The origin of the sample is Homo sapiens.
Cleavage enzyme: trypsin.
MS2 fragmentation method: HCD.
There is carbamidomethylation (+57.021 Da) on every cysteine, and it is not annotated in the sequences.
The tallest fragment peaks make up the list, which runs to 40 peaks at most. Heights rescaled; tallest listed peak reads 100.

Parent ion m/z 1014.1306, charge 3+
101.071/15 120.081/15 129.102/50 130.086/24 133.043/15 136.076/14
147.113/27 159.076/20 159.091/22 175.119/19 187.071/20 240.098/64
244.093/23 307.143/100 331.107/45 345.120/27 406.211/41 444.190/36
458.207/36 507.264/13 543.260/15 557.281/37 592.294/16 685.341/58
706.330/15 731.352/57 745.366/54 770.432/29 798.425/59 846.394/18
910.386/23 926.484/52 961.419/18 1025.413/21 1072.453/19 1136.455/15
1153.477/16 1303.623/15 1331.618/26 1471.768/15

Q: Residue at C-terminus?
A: Lysine (K)

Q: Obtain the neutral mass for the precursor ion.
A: 3039.370 Da, which is the difference m/z − 1.00728 multiplied by 3.

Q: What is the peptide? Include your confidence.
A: DRVWQIQSCSALTGEGVQDGM[+15.9949]NWVCK
Confidence: near certain, 99%

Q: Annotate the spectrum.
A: y1 at 147.113; y2 at 307.143; y3 at 406.211; y4 at 592.294; y5 at 706.330; y7 at 910.386; y8 at 1025.413; y9 at 1153.477; b4 at 557.281; b5 at 685.341; b6 at 798.425; b7 at 926.484; b8++ at 507.264; b11 at 1331.618; y1-H2O at 129.102; y1-NH3 at 130.086; y7-CH4SO at 846.394; y8-CH4SO at 961.419; y9-NH3 at 1136.455; a6 at 770.432; a11 at 1303.623; internal SA at 159.076; internal GE at 187.071; internal QD at 244.093; Q immonium at 101.071; C(cam) immonium at 133.043; W immonium at 159.091